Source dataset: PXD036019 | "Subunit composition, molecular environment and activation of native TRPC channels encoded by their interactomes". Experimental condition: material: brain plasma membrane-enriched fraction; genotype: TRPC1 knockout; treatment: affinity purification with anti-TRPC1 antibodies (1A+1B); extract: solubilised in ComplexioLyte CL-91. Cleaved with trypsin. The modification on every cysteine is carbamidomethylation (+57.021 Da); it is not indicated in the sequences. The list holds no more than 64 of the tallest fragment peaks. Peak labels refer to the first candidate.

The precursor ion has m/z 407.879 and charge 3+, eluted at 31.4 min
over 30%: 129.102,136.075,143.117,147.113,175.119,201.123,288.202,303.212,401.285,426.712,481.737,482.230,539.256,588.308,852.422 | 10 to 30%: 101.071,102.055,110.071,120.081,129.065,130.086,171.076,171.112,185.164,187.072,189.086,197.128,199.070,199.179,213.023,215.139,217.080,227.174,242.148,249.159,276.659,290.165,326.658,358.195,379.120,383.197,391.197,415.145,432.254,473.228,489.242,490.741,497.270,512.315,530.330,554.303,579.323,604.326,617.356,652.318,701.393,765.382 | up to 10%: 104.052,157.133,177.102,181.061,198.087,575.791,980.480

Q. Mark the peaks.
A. [(175.119, "y1+"), (303.212, "y2+"), (432.254, "y3+"), (579.323, "y4+"), (290.165, "y4++"), (765.382, "y6+"), (383.197, "y6++"), (852.422, "y7+"), (426.712, "y7++"), (980.480, "y8+"), (490.741, "y8++"), (575.791, "y10++"), (129.065, "b2+"), (242.148, "b3+"), (481.737, "y8-H2O++"), (482.230, "y8-NH3++"), (101.071, "a2+"), (102.055, "imm. E"), (120.081, "imm. F")]

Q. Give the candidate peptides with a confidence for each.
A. AGIQSGEFEKR (prob. 99%)